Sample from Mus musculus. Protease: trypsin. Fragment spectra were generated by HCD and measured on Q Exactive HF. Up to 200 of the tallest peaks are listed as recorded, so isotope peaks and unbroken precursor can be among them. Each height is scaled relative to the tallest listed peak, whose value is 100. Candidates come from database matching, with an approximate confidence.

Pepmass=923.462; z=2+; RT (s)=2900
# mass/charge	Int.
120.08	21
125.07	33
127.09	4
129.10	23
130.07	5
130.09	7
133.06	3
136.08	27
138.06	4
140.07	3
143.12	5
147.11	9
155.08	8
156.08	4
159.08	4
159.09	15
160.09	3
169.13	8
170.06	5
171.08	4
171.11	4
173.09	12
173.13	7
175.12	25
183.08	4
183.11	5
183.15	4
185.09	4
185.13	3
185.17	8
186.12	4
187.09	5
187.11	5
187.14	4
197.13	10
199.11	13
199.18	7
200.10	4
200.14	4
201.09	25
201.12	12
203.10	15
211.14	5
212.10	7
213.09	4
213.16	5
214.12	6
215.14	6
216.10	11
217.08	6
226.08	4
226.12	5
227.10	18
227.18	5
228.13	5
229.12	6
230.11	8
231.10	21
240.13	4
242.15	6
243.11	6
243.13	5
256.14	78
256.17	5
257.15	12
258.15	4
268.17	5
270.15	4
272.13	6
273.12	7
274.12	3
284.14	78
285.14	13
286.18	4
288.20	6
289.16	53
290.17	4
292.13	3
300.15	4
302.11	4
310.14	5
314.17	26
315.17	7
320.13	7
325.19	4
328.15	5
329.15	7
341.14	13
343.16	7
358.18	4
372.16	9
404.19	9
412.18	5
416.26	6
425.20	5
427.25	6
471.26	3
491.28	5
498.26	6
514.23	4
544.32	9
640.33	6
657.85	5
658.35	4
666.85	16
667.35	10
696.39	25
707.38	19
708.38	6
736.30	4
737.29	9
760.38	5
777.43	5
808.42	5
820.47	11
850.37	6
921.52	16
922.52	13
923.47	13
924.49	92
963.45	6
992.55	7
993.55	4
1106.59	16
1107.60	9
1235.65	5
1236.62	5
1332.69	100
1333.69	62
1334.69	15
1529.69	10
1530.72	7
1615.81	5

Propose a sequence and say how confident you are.
TEPWPENATLYQQLR (confidence 99%)

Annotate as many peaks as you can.
| m/z | ion |
|---|---|
| 175.12 | y1+ |
| 288.20 | y2+ |
| 416.26 | y3+ |
| 544.32 | y4+ |
| 707.38 | y5+ |
| 820.47 | y6+ |
| 921.52 | y7+ |
| 992.55 | y8+ |
| 1106.59 | y9+ |
| 1235.65 | y10+ |
| 1332.69 | y11+ |
| 666.85 | y11++ |
| 1615.81 | y13+ |
| 808.42 | y13++ |
| 231.10 | b2+ |
| 328.15 | b3+ |
| 514.23 | b4+ |
| 657.85 | y11-H2O++ |
| 213.09 | b2-H2O+ |
| 310.14 | b3-H2O+ |
| 203.10 | a2+ |
| 300.15 | a3+ |
| 268.17 | int. ATL-H2O |
| 286.18 | int. ATL |
| 341.14 | int. PEN |
| 412.18 | int. PENA |
| 136.08 | Imm-Y |
| 159.09 | Imm-W |
| 160.09 | Imm-W isotope |
| 658.35 | y11-H2O++ isotope |
| 667.35 | y11++ isotope |
| 708.38 | y5+ isotope |
| 922.52 | y7+ isotope |
| 993.55 | y8+ isotope |
| 1107.60 | y9+ isotope |
| 1333.69 | y11+ isotope |
| 1334.69 | y11+ 2nd isotope |

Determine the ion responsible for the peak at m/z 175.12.
The signal at m/z 175.12 is annotated y1+: the last residue (R), charge 1+.